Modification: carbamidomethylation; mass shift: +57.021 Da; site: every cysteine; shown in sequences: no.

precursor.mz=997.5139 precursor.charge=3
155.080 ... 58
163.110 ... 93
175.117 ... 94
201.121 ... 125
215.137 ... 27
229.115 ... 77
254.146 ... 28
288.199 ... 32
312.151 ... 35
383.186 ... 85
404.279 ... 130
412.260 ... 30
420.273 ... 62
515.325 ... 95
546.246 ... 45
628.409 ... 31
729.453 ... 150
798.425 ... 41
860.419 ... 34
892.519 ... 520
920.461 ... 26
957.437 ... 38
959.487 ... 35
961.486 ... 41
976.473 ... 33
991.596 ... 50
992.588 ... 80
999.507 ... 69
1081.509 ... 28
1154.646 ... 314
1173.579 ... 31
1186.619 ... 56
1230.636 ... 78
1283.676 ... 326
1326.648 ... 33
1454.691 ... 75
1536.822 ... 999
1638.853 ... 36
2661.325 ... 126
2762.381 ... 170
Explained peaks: y_1 175.117, y_2 288.199, y_4 515.325, y_5 628.409, y_6 729.453, y_7 892.519, y_8 991.596, y_9 1154.646, y_10 1283.676, y_13 1536.822, y_25 2661.325, y_26 2762.381, b_2 229.115, b_15 1454.691, b_3-H2O 312.151, a_2 201.121, int(PG) 155.080, int(LT) 215.137, int(PGV) 254.146, int(PGVE) 383.186, int(PGVEY) 546.246
ID: EVTSDSGSIVVSGLTPGVEYVYTIQVLR plus a sodium ion in place of a proton (+21.982 Da), site not determined, 40%
Observed mass: 2989.520 Da

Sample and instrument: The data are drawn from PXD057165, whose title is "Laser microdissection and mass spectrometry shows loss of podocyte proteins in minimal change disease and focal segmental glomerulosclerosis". The sample originates from Homo sapiens. Sample details: material: kidney glomeruli (laser-microdissected, FFPE biopsy); clinical group: minimal change disease. The protease used was trypsin. Acquisition instrument: Q Exactive.